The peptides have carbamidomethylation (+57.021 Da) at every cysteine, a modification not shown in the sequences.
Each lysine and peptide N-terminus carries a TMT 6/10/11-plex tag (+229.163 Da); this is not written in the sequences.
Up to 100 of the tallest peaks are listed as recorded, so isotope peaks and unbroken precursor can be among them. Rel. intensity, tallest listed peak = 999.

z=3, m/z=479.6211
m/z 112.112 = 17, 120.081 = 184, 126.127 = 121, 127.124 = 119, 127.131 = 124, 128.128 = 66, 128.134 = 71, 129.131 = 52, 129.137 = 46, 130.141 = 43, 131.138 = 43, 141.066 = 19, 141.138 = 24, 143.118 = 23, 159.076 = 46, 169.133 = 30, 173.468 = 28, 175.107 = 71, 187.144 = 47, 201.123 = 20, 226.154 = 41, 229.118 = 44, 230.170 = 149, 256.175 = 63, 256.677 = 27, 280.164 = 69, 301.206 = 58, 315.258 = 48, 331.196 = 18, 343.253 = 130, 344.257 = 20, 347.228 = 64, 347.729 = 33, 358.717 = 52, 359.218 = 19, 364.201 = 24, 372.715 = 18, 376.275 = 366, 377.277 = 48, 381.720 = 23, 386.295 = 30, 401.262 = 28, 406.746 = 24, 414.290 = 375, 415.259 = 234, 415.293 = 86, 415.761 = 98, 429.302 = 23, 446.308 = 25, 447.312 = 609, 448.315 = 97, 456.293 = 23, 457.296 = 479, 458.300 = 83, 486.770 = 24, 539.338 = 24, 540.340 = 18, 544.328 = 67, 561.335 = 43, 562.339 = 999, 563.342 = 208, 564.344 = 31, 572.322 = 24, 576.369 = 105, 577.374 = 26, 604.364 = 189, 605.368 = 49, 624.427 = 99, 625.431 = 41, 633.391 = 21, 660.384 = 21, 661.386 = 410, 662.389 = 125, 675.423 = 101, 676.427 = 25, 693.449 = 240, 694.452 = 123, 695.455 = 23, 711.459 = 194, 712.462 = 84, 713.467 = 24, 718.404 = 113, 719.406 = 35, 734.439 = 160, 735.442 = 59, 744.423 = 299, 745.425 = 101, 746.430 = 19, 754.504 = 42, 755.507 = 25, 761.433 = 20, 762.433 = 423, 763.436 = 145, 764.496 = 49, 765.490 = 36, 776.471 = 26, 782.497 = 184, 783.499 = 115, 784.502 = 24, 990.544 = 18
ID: INFGTIDAK (99%)
Mods: only the fixed ones; Elemental formula: C60[13C]8H111N13[15N]2O18; Monoisotopic mass: 1435.8441 Da; Share of listed intensity explained: 67%; Bond coverage: 8 of 8; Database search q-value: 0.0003; From protein: Protein disulfide-isomerase (CTHT_0067360, G0SGS2); Position in protein: 277-285; Protein's organism: Chaetomium thermophilum
Annotated peaks: 562.339 (y3), 447.312 (y2), 457.296 (b2), 762.433 (b5), 661.386 (b4), 376.275 (y1), 744.423 (b5-H2O), 563.342 (y3 isotope), 604.364 (b3), 120.081 (imm. F), 734.439 (a5), 230.170 (cleaved tag), 763.436 (b5 isotope), 343.253 (b1), 662.389 (b4 isotope), 127.131 (reporter ion), 126.127 (reporter ion), 127.124 (reporter ion), 576.369 (a3), 675.423 (y4), 745.425 (b5-H2O isotope), 448.315 (y2 isotope), 458.300 (b2 isotope), 128.134 (reporter ion), 544.328 (y3-H2O), 128.128 (reporter ion), 735.442 (a5 isotope), 129.131 (reporter ion), 605.368 (b3 isotope), 315.258 (a1), 377.277 (y1 isotope), 129.137 (reporter ion), 159.076 (int(GT)), 229.118 (int(ID)), 130.141 (reporter ion), 131.138 (reporter ion), 564.344 (y3 2nd isotope), 776.471 (y5), 577.374 (a3 isotope), 676.427 (y4 isotope), 429.302 (a2), 633.391 (a4), 344.257 (b1 isotope), 201.123 (int(ID-CO)), 746.430 (b5-H2O 2nd isotope), 141.066 (int(GT-H2O)), 990.544 (b7)

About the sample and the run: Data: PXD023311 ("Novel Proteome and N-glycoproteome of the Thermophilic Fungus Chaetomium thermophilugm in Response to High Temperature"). The sample was obtained from Thermochaetoides thermophila. Experimental condition: strain: CGMCC 3.17990; material: mycelium; medium: CCM medium; time: 3 days growth; temperature: 30, 50 and 55 °C mixed in one TMT set; fraction: 13. Proteolysis was carried out with trypsin. Acquisition: HCD on Q Exactive Plus.